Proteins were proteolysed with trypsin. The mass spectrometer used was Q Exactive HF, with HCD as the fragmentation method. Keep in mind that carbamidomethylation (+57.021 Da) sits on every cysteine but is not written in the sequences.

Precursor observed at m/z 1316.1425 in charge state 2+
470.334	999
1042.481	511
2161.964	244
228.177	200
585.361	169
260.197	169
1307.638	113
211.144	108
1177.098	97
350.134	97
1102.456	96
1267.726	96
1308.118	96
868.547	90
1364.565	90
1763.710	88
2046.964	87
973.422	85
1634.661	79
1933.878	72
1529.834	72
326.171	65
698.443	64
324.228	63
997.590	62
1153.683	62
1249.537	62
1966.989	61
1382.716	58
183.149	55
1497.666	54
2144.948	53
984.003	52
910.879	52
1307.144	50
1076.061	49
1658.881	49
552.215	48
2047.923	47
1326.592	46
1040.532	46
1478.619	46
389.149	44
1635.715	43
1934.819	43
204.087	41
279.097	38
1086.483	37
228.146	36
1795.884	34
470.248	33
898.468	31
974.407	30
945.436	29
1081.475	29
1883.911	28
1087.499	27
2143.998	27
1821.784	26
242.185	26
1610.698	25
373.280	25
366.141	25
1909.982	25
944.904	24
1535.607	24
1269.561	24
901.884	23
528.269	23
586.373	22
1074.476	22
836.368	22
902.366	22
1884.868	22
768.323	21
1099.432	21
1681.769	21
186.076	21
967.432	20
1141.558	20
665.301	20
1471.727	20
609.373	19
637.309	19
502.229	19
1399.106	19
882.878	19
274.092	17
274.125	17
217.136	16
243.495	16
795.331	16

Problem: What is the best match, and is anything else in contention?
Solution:
- YDAMALGNHEFDNGVEGLIDPLLK | high, 99%

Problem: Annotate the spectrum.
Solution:
m/z 470.33: y4
m/z 2161.96: b20
m/z 585.36: y5
m/z 260.20: y2
m/z 1307.64: precursor-NH3^2
m/z 211.14: int. PL
m/z 1177.10: y22^2
m/z 350.13: b3
m/z 1102.46: b10
m/z 1267.73: y12
m/z 868.55: y8
m/z 1364.57: b12
m/z 1763.71: b16
m/z 2046.96: b19
m/z 973.42: b9
m/z 1634.66: b15
m/z 1529.83: y14
m/z 326.17: int. IDP
m/z 698.44: y6
m/z 324.23: int. PLL
m/z 997.59: y9
m/z 1153.68: y11
m/z 1249.54: b11
m/z 1966.99: y18
m/z 183.15: int. PL-CO
m/z 2144.95: b20-NH3
m/z 984.00: y18^2
m/z 910.88: b17^2
m/z 1307.14: precursor-H2O^2
m/z 1076.06: y20^2
m/z 1658.88: y15
m/z 552.22: b5
m/z 1040.53: y19^2
m/z 1478.62: b13
m/z 389.15: int. DAMA
m/z 279.10: b2
m/z 898.47: y16^2
m/z 1081.48: b20^2
m/z 242.19: y2-H2O
m/z 373.28: y3
m/z 1909.98: y17
m/z 1535.61: b14
m/z 901.88: b17-H2O^2
m/z 1074.48: a10
m/z 836.37: b8
m/z 902.37: b17-NH3^2
m/z 768.32: b14^2
m/z 967.43: b18^2
m/z 1141.56: y21^2
m/z 665.30: b6
m/z 274.13: int. AMA

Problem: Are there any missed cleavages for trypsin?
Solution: Missed cleavages: none.

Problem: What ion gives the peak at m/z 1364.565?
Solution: Peak at m/z 1364.565, assigned b12: the first 12 residues (YDAMALGNHEFD), charge 1+.